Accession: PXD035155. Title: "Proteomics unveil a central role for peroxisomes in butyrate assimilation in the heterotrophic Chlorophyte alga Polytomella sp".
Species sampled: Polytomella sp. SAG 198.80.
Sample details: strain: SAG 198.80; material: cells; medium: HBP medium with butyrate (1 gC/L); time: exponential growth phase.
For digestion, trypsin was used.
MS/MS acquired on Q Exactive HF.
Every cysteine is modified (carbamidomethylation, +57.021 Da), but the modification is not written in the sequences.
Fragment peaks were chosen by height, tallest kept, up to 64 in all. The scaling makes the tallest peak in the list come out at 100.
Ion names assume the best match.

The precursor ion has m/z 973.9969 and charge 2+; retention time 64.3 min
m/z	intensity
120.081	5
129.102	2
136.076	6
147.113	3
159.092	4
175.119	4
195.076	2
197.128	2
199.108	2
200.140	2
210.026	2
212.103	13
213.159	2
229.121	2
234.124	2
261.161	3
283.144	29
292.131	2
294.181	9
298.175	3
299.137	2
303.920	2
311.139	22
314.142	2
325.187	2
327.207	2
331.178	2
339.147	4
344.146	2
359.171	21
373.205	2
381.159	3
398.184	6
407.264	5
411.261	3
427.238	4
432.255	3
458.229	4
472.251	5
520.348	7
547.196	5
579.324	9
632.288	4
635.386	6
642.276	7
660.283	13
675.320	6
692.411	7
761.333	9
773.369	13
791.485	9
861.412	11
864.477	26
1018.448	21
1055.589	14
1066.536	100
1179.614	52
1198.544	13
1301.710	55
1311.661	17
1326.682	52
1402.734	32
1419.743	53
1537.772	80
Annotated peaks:
120.08  imm F
129.10  y1-H2O+
136.08  imm Y
147.11  y1+
197.13  int VP
212.10  int PN
261.16  int FI
283.14  a2+
294.18  y2+
311.14  b2+
359.17  int PNF
407.26  y3+
472.25  int PNFI
520.35  y4+
635.39  y5+
864.48  y8+
1066.54  y10+
1179.61  y11+
1326.68  y12+
1537.77  y14+
Sequence: FYVPNFISDSAADLIFK - 0.99
Mods: none | Calculated monoisotopic mass: 1945.9826 Da | Cleavages seen: 11 of 16 | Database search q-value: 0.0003 | From protein: Uncharacterized protein (PPAR00522_LOCUS9162, A0A7S0UZ06) | Residues: 273-289 | Neutral mass: 1945.979 Da